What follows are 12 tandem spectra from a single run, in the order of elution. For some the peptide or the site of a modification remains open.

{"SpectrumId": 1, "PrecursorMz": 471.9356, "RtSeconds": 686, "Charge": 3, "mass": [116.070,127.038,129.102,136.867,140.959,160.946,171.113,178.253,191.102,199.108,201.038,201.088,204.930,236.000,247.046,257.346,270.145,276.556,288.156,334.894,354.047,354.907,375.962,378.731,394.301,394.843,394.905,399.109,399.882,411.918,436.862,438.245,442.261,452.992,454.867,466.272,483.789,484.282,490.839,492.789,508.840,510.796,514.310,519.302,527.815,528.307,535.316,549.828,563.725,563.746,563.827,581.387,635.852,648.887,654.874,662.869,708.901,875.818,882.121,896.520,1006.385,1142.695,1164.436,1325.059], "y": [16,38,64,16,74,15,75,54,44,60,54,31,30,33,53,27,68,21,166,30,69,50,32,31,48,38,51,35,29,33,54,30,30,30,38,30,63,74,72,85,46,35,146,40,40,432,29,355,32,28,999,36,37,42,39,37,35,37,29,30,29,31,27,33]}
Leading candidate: KARRAASAATAAPTA
Confidence in the match: 90%
Modifications: none | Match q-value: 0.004 | Order not shown by the fragments: K1-A9
Marked peaks: 563.83 -> b12^2+, 528.31 -> b11^2+, 288.16 -> y3, 492.79 -> b10^2+, 171.11 -> PT-CO internal, 270.15 -> y3-H2O, 483.79 -> b10-H2O^2+, 199.11 -> PT internal, 191.10 -> y2, 519.30 -> b11-H2O^2+, 662.87 -> b14^2+, 442.26 -> b9^2+

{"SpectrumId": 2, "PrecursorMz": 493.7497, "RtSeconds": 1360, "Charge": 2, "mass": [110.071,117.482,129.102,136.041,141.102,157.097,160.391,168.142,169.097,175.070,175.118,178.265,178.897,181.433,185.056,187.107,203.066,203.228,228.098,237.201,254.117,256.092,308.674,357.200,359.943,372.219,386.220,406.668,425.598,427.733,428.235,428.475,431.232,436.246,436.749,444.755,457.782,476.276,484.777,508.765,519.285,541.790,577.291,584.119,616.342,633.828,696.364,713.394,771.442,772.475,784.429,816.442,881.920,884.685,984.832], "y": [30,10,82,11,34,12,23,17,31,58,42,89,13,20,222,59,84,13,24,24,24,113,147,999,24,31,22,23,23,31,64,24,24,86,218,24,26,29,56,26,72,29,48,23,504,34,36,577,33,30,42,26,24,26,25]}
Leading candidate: DSAPPSSVAR
Confidence in the match: 95%
Modifications: none | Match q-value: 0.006 | Order not shown by the fragments: D1-S2, S6-A9
Marked peaks: 357.20 -> y7^2+, 713.39 -> y7, 616.34 -> y6, 185.06 -> b2-H2O, 308.67 -> y6^2+, 256.09 -> b3-H2O, 203.07 -> b2, 519.29 -> y5, 187.11 -> SV internal, 175.07 -> a2, 175.12 -> y1, 784.43 -> y8, 696.36 -> y7-NH3, 141.10 -> AP-CO internal, 169.10 -> AP internal

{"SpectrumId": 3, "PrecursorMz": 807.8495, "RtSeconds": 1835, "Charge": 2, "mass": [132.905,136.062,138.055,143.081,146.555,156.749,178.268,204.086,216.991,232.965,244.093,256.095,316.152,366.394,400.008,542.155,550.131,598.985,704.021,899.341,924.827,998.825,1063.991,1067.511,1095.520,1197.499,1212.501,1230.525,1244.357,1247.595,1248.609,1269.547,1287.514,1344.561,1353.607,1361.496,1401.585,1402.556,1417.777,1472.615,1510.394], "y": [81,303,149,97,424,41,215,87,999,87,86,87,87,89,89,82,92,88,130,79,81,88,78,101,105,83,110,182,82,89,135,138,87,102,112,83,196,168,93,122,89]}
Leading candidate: AAAGGGGGGGRYYGGGSEGG
Confidence in the match: 90%
Modifications: none | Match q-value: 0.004 | Order not shown by the fragments: G7-S17, E18-G20
Marked peaks: 1401.59 -> y17, 1230.53 -> y14, 1269.55 -> y15-H2O, 1472.62 -> y18, 1353.61 -> b17, 1212.50 -> y14-H2O, 1344.56 -> y16, 143.08 -> b2, 1287.51 -> y15, 244.09 -> y3-H2O

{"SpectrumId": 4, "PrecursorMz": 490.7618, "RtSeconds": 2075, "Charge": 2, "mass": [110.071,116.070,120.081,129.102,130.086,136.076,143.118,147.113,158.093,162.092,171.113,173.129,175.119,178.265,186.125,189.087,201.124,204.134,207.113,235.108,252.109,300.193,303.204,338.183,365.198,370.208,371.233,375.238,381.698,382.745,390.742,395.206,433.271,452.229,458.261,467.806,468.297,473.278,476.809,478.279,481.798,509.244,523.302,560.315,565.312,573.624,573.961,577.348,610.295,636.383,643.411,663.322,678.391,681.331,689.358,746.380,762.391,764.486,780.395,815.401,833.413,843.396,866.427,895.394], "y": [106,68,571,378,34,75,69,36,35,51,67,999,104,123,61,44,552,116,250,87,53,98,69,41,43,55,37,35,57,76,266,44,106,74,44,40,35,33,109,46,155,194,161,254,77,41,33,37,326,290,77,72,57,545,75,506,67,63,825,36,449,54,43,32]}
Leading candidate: TVVATGGYGR
Confidence in the match: 99%
Modifications: none | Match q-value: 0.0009 | Order not shown by the fragments: T1-V2, Y8-G9
Marked peaks: 173.13 -> a2, 780.40 -> y8, 201.12 -> b2, 681.33 -> y7, 610.30 -> y6, 509.24 -> y5, 175.12 -> y1, 300.19 -> b3, 136.08 -> immonium Y, 452.23 -> y4, 663.32 -> y7-H2O, 143.12 -> VA-CO internal, 762.39 -> y8-H2O, 171.11 -> VA internal, 381.70 -> y8-H2O^2+, 395.21 -> y3, 371.23 -> b4, 158.09 -> y1-NH3
Another precursor seems to contribute: FSGEGQSLR [z=2] - 235.11 -> b2, 375.24 -> y3, 560.32 -> y5, 689.36 -> y6, 746.38 -> y7, 833.41 -> y8

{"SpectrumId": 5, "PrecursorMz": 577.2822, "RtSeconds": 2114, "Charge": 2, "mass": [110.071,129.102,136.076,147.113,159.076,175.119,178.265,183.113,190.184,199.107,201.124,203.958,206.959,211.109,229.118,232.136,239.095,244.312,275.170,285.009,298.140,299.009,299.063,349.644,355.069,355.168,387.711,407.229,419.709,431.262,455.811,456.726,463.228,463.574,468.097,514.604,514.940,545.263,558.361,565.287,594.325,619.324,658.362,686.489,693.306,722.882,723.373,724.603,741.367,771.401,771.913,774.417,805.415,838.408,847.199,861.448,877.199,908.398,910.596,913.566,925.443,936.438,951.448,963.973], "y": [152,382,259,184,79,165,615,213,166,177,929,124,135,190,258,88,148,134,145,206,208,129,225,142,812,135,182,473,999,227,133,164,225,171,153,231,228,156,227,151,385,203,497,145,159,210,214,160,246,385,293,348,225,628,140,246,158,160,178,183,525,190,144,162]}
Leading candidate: EVSPM(ox)YGVQK
Confidence in the match: 99%
Modifications: oxidation on M5 | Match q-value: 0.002 | Order not shown by the fragments: E1-V2, G7-V8
Marked peaks: 419.71 -> y7^2+, 201.12 -> a2, 838.41 -> y7, 925.44 -> y8, 594.33 -> y5, 129.10 -> y1-H2O, 774.42 -> y7-CH4SO, 136.08 -> immonium Y, 229.12 -> b2, 741.37 -> y6, 861.45 -> y8-CH4SO, 431.26 -> y4, 463.23 -> y8^2+, 298.14 -> b3-H2O, 211.11 -> b2-H2O, 147.11 -> y1, 387.71 -> y7-CH4SO^2+, 275.17 -> y2

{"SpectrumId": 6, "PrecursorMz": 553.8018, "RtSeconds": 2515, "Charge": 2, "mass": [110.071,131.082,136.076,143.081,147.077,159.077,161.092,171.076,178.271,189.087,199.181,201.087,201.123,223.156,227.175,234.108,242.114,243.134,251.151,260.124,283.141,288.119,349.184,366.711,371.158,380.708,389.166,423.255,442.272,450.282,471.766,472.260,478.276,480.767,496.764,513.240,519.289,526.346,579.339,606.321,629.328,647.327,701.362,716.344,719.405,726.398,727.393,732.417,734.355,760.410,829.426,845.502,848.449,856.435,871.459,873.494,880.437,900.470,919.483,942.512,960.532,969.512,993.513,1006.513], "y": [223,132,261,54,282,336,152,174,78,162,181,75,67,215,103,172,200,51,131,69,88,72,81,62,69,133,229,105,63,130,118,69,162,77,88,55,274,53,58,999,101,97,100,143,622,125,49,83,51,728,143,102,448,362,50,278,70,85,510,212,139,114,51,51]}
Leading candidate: ILNHPGQISAG
Confidence in the match: 95%
Modifications: none | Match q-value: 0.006 | Order not shown by the fragments: N3-H4, P5-Q7, A10-G11
Marked peaks: 760.41 -> b7, 147.08 -> y2, 873.49 -> b8, 110.07 -> immonium H, 942.51 -> b9-H2O, 199.18 -> a2, 234.11 -> y3, 478.28 -> b4, 960.53 -> b9, 380.71 -> b7^2+, 450.28 -> a4, 471.77 -> b9-H2O^2+, 227.18 -> b2, 845.50 -> a8, 629.33 -> y7, 283.14 -> PGQ internal, 732.42 -> a7, 480.77 -> b9^2+, 993.51 -> y10

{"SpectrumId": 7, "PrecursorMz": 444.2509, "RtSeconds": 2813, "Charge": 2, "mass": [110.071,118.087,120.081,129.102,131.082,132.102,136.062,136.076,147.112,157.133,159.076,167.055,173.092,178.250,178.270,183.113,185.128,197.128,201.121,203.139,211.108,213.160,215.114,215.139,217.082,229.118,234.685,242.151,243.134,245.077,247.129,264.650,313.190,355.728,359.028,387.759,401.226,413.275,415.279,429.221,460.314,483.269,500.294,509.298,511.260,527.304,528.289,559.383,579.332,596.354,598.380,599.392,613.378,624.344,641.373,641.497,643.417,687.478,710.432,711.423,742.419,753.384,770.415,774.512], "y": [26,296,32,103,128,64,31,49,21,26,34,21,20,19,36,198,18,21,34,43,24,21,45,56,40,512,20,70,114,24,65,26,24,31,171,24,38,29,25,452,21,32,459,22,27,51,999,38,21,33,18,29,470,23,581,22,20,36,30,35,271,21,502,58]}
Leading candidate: RSGQVLEV
Confidence in the match: 75%
Marked peaks: 528.29 -> b5, 641.37 -> b6, 229.12 -> y2-H2O, 770.42 -> b7, 613.38 -> a6, 500.29 -> a5, 429.22 -> b4, 118.09 -> y1, 742.42 -> a7, 243.13 -> LE internal, 247.13 -> y2, 215.14 -> LE-CO internal, 215.11 -> b4^2+, 401.23 -> a4, 511.26 -> b5-NH3, 264.65 -> b5^2+, 624.34 -> b6-NH3, 753.38 -> b7-NH3, 213.16 -> VL internal

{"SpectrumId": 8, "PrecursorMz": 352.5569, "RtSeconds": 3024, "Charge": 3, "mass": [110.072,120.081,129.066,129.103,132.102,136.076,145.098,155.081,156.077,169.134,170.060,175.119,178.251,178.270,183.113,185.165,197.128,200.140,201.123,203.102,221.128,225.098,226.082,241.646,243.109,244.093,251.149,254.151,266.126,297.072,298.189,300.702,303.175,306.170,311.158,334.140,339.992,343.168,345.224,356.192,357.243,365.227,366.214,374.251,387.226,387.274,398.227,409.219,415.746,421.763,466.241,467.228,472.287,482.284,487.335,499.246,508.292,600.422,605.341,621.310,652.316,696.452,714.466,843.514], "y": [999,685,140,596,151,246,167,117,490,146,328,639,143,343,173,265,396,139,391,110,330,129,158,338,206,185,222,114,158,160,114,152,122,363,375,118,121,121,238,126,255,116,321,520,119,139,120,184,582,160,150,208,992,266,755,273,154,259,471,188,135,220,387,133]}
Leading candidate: LVENILAKR
Confidence in the match: 98%
Modifications: none | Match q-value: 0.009 | Order not shown by the fragments: L1-V2, A7-K8
Marked peaks: 487.34 -> y4, 175.12 -> y1, 374.25 -> y3, 714.47 -> y6, 185.17 -> a2, 600.42 -> y5, 843.51 -> y7

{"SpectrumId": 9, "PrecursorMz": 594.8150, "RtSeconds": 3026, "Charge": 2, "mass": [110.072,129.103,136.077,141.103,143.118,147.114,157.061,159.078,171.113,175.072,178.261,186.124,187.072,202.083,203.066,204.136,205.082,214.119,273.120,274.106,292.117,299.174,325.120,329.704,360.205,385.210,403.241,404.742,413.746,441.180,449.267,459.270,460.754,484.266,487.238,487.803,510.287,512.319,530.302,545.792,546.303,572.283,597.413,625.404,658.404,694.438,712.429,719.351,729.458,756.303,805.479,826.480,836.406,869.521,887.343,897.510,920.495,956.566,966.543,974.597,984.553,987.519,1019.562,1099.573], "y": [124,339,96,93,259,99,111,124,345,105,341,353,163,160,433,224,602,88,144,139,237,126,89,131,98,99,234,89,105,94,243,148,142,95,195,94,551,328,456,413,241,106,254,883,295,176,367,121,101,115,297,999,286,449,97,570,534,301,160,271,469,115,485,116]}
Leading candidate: LRELISNASDA
Confidence in the match: 65%
Lower-ranked matches: IRELISNASDA (prob. 30%)
Mass alone cannot separate the I and L versions.
Marked peaks, taking the likeliest candidate: 826.48 -> b7, 625.40 -> b5, 205.08 -> y2, 897.51 -> b8, 984.55 -> b9, 869.52 -> a8, 712.43 -> b6, 512.32 -> b4, 597.41 -> a5, 449.27 -> b8^2+, 292.12 -> y3, 694.44 -> b6-H2O, 187.07 -> y2-H2O, 966.54 -> b9-H2O, 273.12 -> SNA internal, 274.11 -> y3-H2O, 1099.57 -> b10, 413.75 -> b7^2+, 484.27 -> b9-NH3^2+, 404.74 -> b7-H2O^2+

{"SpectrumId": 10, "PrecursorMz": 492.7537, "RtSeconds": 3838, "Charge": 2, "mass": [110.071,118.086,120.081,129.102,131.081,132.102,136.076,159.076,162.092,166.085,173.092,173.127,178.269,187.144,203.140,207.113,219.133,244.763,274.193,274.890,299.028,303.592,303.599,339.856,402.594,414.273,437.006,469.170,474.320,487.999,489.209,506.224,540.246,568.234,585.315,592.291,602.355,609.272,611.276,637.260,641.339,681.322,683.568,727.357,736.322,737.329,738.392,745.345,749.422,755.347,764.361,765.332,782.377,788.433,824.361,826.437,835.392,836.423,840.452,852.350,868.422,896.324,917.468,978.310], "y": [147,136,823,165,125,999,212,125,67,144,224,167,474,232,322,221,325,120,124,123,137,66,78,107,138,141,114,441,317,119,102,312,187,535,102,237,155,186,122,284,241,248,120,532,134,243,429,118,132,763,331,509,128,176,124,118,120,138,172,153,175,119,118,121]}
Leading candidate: DESHVITAL
Confidence in the match: 90%
Modifications: none | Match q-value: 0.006 | Order not shown by the fragments: D1-H4
Marked peaks: 132.10 -> y1, 568.23 -> b5, 469.17 -> b4, 764.36 -> b7-H2O, 203.14 -> y2, 681.32 -> b6, 540.25 -> a5, 110.07 -> immonium H, 782.38 -> b7, 835.39 -> b8-H2O

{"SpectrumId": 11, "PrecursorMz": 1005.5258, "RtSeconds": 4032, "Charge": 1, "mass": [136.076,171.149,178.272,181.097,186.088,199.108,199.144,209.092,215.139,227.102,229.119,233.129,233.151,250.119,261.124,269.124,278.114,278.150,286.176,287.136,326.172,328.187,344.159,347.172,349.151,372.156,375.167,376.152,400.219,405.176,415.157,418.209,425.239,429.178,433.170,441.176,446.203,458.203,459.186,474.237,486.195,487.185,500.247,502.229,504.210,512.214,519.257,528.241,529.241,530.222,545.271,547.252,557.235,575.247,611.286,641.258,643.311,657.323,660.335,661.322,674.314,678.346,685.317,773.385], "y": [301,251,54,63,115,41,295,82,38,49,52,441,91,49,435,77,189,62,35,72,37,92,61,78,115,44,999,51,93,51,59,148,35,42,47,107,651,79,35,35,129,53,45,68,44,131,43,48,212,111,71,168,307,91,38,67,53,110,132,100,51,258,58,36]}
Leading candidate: VVEPYNATL
Confidence in the match: 99%
Modifications: none | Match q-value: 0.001 | Order not shown by the fragments: Y5-A7, T8-L9
Marked peaks: 375.17 -> PYN internal, 446.20 -> PYNA internal, 136.08 -> immonium Y, 199.14 -> b2, 678.35 -> y6, 171.15 -> a2, 547.25 -> PYNAT internal, 660.34 -> y6-H2O, 349.15 -> YNA internal, 661.32 -> y6-NH3, 400.22 -> y4-H2O, 328.19 -> b3, 233.15 -> y2, 269.12 -> NAT-H2O internal, 287.14 -> NAT internal, 685.32 -> b6-NH3, 504.21 -> EPYN internal, 215.14 -> y2-H2O, 326.17 -> VEP internal, 773.39 -> b7, 286.18 -> y3-H2O, 425.24 -> b4

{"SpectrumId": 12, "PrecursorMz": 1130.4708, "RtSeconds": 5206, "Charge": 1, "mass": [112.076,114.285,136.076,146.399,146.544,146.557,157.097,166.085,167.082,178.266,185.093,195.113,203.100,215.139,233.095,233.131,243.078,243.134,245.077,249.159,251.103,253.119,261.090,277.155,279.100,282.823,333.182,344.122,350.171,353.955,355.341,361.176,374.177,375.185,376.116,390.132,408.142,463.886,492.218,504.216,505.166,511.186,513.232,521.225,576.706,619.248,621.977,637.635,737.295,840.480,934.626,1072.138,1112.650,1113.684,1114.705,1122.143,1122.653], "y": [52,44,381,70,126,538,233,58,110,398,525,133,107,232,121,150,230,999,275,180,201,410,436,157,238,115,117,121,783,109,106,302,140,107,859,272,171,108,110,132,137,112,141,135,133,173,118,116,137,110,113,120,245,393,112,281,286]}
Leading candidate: LEMEDYPSF
Confidence in the match: 99%
Modifications: none | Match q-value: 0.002 | Order not shown by the fragments: L1-E2, E4-D5
Marked peaks: 243.13 -> b2, 376.12 -> MED internal, 350.17 -> y3, 253.12 -> y2, 136.08 -> immonium Y, 390.13 -> EME internal, 215.14 -> a2, 408.14 -> EDY internal, 513.23 -> y4, 374.18 -> b3, 166.09 -> y1

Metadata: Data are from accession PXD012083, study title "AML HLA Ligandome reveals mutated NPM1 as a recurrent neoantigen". Biological source: Homo sapiens. Protease treatment was omitted before the peptides were measured. Precursor fragmentation: HCD.